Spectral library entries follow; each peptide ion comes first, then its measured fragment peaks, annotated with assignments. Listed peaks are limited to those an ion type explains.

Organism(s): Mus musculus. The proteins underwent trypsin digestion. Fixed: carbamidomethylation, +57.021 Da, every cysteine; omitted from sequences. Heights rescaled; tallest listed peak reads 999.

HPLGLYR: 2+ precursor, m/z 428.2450
110.072 999 immonium H
112.087 14 immonium R-NH3
136.076 75 immonium Y
158.092 33 y1-NH3
175.119 120 y1
183.149 143 int PL-CO
211.144 42 int PL
235.119 213 b2
268.166 32 int PLG
284.196 10 int LGL
321.155 54 y2-NH3
330.192 190 b3-H2O
338.181 21 y2
359.716 145 y6²⁺
381.249 30 int PLGL
419.239 371 p-H2O²⁺
451.266 13 y3
491.261 22 y4-NH3
500.297 17 b5-H2O
508.287 397 y4
518.306 10 b5
604.345 15 y5-NH3
621.371 320 y5
663.359 15 b6-H2O
681.369 11 b6
701.397 44 y6-NH3
718.424 778 y6
Chance of being right: 99%